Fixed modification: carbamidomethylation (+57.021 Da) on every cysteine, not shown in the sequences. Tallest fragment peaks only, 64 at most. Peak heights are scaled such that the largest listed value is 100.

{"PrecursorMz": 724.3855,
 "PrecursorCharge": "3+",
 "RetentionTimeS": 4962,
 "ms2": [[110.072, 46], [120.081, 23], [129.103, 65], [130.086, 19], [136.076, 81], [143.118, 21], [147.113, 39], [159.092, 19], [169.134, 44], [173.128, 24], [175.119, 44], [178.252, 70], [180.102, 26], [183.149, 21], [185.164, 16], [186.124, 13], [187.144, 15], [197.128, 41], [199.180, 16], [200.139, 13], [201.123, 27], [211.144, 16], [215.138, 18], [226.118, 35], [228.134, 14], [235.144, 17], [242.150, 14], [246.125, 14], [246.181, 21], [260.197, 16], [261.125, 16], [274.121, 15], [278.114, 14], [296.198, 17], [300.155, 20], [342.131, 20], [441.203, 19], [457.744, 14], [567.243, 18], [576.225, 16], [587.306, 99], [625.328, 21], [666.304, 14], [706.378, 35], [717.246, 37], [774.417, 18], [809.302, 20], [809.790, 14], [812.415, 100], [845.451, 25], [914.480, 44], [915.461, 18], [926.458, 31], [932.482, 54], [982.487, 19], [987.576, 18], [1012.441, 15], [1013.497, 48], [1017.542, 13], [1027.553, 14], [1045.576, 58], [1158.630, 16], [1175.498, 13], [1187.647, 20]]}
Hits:
#1 KPSNFSIASLLSNPQPEDVK (almost certain, 99%)
Mods: none | Molecular formula: C96H155N25O32 | Precursor error: +3.5 ppm | Share of listed intensity explained: 41% | Bond coverage: 10 of 19 | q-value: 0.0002 | Source protein: CRISPR-associated protein, Csd1 family (Moth_0496, Q2RL63) | Organism: Moorella thermoacetica | Order not fixed by the main ion series: K1-I7, P14-Q15, P16-D18
Annotation:
812.415 y7
587.306 y5
129.103 y1-H2O
1045.576 b10
932.482 b9
1013.497 y9
914.480 b9-H2O
147.113 y1
926.458 y8
845.451 b8
120.081 immonium F
246.181 y2
342.131 internal PED
130.086 y1-NH3
774.417 b7
567.243 internal PQPED
915.461 b9-NH3
457.744 b9-H2O++
1027.553 b10-H2O

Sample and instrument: Source organism: Moorella thermoacetica ATCC 39073. The proteins underwent trypsin digestion. Setup: Orbitrap Fusion Lumos, HCD.